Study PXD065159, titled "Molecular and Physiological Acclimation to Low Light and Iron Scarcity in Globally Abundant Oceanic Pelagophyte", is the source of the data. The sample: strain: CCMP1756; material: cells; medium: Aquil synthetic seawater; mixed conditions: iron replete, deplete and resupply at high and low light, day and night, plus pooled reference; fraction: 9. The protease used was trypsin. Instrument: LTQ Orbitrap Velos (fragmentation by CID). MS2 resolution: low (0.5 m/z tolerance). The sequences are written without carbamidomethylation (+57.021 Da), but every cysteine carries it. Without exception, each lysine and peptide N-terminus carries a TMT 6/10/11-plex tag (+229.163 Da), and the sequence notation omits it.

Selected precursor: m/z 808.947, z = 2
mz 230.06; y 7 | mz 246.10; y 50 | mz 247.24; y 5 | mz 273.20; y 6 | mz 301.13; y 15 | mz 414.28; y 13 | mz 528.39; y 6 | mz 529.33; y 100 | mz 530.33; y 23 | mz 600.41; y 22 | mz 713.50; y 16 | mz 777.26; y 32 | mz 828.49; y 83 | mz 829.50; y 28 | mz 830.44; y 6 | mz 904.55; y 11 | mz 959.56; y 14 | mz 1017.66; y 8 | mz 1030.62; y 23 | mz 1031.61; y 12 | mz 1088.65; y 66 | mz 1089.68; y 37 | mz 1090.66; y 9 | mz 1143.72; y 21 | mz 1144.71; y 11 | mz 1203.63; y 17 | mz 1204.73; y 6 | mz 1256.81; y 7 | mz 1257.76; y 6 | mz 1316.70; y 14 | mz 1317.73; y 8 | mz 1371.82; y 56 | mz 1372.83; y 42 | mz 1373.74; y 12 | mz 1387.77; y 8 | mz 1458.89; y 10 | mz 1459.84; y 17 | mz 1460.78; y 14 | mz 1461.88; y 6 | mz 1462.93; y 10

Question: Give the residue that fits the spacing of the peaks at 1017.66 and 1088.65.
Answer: Delta = 70.99; match: alanine (A) (residue mass 71.04).

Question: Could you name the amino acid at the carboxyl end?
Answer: Arginine (R)

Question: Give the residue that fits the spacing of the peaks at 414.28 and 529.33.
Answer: Taking the difference yields 115.05, in agreement with aspartate (D), residue mass 115.03.

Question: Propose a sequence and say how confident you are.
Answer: ALDALDMALLDAR
Probability correct: 0.99

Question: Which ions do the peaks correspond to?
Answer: 246.10 y2, 273.20 a1, 301.13 b1, 414.28 b2, 529.33 b3, 530.33 b3+i, 600.41 b4, 713.50 b5, 828.49 b6, 829.50 b6+i, 904.55 y8, 959.56 b7, 1017.66 y9, 1030.62 b8, 1031.61 b8+i, 1088.65 y10, 1089.68 y10+i, 1143.72 b9, 1144.71 b9+i, 1203.63 y11, 1204.73 y11+i, 1256.81 b10, 1257.76 b10+i, 1316.70 y12, 1317.73 y12+i, 1371.82 b11, 1372.83 b11+i

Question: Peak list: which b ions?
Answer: b1, b2, b3, b4, b5, b6, b7, b8, b9, b10 and b11.

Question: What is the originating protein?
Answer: Acetyl-CoA carboxylase (PCAL00307_LOCUS13138, A0A7S4E9A5), residues 1345 to 1357; number of other genes with the same peptide: 1.

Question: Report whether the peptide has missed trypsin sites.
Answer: There are none.

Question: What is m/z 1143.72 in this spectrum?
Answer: mz=1143.72; ion=b9; description=the first 9 residues (ALDALDMAL), charge 1+